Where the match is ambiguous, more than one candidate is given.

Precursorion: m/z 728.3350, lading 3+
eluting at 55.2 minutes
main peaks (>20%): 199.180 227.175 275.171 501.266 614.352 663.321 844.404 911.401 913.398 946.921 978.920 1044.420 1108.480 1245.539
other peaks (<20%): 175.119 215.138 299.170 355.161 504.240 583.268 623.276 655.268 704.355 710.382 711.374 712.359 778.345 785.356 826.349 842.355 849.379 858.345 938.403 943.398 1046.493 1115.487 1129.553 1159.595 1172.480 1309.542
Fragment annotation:
y1	175.119
a2	199.180
b2	227.175
y10-CH4SO^2	623.276
y10^2	655.268
y5-CH4SO	663.321
y6-CH4SO	778.345
y13-CH4SO^2	826.349
y6	842.355
y7-CH4SO	849.379
y13^2	858.345
y15-CH4SO^2	911.401
y15^2	943.398
y16-CH4SO^2	946.921
y16^2	978.920
y8	1044.420
y9-CH4SO	1108.480
y9	1172.480
y10-CH4SO	1245.539
y10	1309.542
Peptide: LLAGINYEHQMADNQYM(ox)R (prob. 80%); alternatively LLAGINYEHQM(ox)ADNQYMR (prob. 20%)
Too few site-determining ions to place the modification firmly.

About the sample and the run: Origin (species): Segatella baroniae B14. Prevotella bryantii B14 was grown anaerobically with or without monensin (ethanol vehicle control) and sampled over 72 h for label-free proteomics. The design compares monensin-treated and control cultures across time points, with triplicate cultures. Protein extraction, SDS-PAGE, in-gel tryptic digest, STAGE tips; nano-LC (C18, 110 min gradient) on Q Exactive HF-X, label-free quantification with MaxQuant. Recorded for this sample: strain: B14; material: cells; medium: M2-B. Digestion enzyme: trypsin. Precursor fragmentation: HCD.